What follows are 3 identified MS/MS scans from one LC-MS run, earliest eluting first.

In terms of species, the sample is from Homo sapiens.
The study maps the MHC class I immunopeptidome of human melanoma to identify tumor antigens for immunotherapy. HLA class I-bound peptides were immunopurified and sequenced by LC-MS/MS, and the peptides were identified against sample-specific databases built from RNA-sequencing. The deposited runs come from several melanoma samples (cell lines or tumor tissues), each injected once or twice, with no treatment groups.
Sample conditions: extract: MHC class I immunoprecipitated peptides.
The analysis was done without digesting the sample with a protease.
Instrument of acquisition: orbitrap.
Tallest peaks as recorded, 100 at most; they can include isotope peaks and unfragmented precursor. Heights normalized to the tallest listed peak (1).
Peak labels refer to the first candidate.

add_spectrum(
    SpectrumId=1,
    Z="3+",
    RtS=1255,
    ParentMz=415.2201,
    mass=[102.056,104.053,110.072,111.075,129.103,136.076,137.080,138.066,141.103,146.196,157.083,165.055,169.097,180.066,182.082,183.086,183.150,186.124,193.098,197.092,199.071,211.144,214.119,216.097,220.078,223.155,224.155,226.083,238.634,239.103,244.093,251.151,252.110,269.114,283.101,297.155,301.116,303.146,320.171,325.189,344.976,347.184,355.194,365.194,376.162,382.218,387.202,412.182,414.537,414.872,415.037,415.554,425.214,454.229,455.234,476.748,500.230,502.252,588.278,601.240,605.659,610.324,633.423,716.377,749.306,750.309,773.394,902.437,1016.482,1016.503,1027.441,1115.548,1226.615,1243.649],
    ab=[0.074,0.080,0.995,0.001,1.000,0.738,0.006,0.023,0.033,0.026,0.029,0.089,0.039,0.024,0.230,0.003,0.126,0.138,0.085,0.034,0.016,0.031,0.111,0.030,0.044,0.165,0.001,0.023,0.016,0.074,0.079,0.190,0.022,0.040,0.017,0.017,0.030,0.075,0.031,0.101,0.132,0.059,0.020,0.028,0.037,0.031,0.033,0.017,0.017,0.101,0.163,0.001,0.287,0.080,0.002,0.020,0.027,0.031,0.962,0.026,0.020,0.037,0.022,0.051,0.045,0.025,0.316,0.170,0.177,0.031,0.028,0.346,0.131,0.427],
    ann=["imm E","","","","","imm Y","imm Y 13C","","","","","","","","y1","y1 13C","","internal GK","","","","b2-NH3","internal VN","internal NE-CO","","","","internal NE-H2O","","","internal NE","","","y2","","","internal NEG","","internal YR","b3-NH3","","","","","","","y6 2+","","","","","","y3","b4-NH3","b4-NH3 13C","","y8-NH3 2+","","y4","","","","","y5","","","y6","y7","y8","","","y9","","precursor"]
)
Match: KVNEGKYRSY
Posterior probability: 99%
Monoisotopic mass: 1242.6357 Da | Error: +2.2 ppm | Organism: Homo sapiens | Precursor neutral mass: 1242.638 Da

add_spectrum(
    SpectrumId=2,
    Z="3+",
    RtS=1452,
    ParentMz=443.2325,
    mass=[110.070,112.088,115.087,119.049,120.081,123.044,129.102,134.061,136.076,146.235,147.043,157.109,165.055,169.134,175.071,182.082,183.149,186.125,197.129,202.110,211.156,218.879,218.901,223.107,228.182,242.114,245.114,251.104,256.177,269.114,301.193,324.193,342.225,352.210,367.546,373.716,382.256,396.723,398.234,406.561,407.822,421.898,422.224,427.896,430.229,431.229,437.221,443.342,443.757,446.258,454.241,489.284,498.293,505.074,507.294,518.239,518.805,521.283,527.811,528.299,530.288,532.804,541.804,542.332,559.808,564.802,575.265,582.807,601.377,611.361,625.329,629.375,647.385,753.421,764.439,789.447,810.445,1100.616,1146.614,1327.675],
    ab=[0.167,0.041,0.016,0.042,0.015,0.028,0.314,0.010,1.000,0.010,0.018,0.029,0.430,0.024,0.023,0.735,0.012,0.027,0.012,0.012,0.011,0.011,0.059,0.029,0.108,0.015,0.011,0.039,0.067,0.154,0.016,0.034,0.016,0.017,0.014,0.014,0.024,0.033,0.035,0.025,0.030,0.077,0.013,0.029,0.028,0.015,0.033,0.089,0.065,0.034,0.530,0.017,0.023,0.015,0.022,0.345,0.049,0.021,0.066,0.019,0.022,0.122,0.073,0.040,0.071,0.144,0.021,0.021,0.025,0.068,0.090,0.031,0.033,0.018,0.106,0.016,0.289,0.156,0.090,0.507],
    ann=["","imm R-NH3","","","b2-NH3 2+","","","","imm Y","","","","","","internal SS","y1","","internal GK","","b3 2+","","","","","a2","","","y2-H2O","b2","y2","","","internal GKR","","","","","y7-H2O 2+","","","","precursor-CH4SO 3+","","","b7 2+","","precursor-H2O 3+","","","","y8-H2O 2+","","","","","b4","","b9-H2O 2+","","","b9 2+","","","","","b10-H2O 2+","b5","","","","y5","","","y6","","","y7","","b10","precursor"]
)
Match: RVM(ox)DGKRISSY
Posterior probability: 99%
Monoisotopic mass: 1326.6714 Da | Error: +3.2 ppm | Organism: Homo sapiens | Precursor neutral mass: 1326.676 Da

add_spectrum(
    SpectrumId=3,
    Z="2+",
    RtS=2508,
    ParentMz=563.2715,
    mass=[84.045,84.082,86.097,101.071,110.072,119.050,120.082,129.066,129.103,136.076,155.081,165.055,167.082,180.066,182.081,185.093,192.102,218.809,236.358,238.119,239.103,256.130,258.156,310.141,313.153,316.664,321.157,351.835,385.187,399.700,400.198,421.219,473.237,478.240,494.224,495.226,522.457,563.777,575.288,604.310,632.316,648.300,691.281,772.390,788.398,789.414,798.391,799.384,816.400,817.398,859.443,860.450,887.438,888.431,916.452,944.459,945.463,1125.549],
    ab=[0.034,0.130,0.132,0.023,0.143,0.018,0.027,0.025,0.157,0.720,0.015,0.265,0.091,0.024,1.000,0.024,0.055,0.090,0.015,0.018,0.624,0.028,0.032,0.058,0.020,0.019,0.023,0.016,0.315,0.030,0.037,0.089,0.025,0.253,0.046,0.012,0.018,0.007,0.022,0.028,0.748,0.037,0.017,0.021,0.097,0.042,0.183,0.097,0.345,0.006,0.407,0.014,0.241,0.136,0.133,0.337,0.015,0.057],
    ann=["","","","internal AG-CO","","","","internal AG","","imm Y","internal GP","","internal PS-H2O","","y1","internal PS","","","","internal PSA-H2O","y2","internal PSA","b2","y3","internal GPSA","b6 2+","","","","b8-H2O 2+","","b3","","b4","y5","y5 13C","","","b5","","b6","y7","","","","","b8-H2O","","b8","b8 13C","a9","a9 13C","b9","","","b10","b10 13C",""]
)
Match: RTYGPGPSAGY
Posterior probability: 99%
Monoisotopic mass: 1124.5251 Da | Error: +3.0 ppm | Organism: Homo sapiens | Precursor neutral mass: 1124.528 Da